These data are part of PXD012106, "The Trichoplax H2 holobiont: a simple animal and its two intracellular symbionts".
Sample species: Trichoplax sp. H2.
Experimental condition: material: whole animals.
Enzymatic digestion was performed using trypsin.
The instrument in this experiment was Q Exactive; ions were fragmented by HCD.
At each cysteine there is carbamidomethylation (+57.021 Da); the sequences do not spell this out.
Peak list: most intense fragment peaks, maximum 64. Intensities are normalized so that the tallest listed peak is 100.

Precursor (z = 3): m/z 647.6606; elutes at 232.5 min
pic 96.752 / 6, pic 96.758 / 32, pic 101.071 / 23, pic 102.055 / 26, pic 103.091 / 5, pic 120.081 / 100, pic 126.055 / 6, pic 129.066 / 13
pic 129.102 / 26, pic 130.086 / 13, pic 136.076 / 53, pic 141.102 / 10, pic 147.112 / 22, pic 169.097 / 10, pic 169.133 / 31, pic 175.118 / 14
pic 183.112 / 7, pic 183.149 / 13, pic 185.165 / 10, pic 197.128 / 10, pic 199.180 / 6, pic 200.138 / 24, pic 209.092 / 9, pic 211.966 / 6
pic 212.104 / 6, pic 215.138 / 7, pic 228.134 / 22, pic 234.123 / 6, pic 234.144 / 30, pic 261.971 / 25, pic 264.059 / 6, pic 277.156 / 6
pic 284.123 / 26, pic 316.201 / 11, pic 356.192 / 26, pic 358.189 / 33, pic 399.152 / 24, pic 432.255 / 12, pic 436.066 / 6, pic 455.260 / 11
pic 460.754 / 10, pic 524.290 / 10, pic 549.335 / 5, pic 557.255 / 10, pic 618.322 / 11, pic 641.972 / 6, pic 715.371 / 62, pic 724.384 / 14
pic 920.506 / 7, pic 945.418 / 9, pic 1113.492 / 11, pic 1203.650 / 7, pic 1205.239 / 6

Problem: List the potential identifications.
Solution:
- NLQVYPLPADDPGETVGR: 99%

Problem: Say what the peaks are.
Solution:
175.118 → y1
432.255 → y4
358.189 → y7^2
945.418 → y9
557.255 → y11^2
228.134 → b2
356.192 → b3
455.260 → b4
618.322 → b5
715.371 → b6
200.138 → a2
284.123 → internal PAD
399.152 → internal PADD
101.071 → immonium Q
102.055 → immonium E
136.076 → immonium Y